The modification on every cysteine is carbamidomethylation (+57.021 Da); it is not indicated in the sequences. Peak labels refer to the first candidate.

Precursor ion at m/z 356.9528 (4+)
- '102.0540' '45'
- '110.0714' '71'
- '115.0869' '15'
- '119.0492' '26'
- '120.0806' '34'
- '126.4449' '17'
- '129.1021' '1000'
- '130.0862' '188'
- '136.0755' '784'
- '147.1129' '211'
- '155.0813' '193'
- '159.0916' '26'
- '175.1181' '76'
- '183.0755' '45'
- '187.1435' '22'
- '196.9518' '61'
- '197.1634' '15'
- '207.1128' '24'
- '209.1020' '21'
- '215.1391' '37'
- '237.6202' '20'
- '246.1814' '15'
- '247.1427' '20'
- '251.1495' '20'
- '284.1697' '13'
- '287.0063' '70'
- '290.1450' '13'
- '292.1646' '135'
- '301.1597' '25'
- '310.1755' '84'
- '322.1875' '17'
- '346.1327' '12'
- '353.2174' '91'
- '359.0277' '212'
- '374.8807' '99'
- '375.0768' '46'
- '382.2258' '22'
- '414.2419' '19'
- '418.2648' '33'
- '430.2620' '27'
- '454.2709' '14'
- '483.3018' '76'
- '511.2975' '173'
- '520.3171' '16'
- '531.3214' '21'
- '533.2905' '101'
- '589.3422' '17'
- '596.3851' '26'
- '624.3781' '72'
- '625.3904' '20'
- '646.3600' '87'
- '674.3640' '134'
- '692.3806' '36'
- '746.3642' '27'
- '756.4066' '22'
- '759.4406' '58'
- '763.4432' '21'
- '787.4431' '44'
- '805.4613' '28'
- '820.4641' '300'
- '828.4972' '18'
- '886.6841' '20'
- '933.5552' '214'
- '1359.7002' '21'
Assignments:
y1-18	129.1021
immonium Y	136.0755
y7	820.4641
y8	933.5552
y1	147.1129
y1-17	130.0862
y2-18	292.1646
y2	310.1755
b2-18	183.0755
a1	102.0540
int. GSR	301.1597
y6^2+	382.2258
y6	763.4432
y9^2+	531.3214
b4-18^2+	237.6202
int. LGSR	414.2419
y4	520.3171
Putative peptide: EAYKLGSRPIYK
Match confidence: 0.99
Close rivals: nothing close
Mods: none
Cleavages seen: 7 of 11
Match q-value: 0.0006
Protein match: Amidohydrolase-related domain-containing protein (SMACR_03114, A0A8S9A0P8)
Organism: Sordaria macrospora

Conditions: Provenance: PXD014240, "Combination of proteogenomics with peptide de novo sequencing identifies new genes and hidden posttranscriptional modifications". Origin (species): Sordaria macrospora. Recorded for this sample: strain: R19027 (wild type); genotype: wild type; genome: PRJNA391581; material: mycelium; time: 7 days; medium: BMM liquid medium; method: trypsin digestion, pH 8. The proteins underwent trypsin digestion.